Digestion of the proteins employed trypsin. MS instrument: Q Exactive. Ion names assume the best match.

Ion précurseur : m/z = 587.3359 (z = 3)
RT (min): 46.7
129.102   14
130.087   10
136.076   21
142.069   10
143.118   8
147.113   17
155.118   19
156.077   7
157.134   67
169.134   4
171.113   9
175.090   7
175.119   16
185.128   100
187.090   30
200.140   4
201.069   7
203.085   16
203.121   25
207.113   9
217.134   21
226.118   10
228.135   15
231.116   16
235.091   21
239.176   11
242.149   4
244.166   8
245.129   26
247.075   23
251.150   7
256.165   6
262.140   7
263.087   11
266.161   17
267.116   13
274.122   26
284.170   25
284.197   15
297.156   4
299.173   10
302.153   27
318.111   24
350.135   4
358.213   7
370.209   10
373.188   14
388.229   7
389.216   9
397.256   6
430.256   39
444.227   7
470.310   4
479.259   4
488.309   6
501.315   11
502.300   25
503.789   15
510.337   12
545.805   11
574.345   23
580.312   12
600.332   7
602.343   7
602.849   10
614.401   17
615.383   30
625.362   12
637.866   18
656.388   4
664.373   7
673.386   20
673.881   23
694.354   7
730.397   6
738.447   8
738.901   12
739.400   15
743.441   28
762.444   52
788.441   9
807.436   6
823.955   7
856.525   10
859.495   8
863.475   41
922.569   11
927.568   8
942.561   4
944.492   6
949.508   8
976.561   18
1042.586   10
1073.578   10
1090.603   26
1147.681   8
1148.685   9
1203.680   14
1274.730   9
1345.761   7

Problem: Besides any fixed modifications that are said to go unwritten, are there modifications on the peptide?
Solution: No, nothing to report.

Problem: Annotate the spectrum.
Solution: [(147.113, "y1"), (284.170, "y2"), (397.256, "y3"), (510.337, "y4"), (625.362, "y5"), (863.475, "y7"), (976.561, "y8"), (1090.603, "y9"), (545.805, "y9++"), (1203.680, "y10"), (602.343, "y10++"), (1274.730, "y11"), (637.866, "y11++"), (1345.761, "y12"), (673.386, "y12++"), (738.901, "y13++"), (788.441, "y14++"), (823.955, "y15++"), (185.128, "b2"), (284.197, "b3"), (807.436, "b15++"), (129.102, "y1-H2O"), (130.087, "y1-NH3"), (266.161, "y2-H2O"), (1073.578, "y9-NH3"), (664.373, "y12-H2O++"), (730.397, "b14-NH3++"), (157.134, "a2"), (256.165, "int. AAL"), (274.122, "int. MAA"), (299.173, "int. ALN"), (302.153, "int. AVM"), (370.209, "int. AALN"), (373.188, "int. AVMA"), (479.259, "int. HDLL"), (602.849, "y10++ isotope"), (739.400, "y13++ isotope")]

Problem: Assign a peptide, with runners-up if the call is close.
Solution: IAVMAALNITHDLLHK
Reliability: 99%
Close rivals: none in contention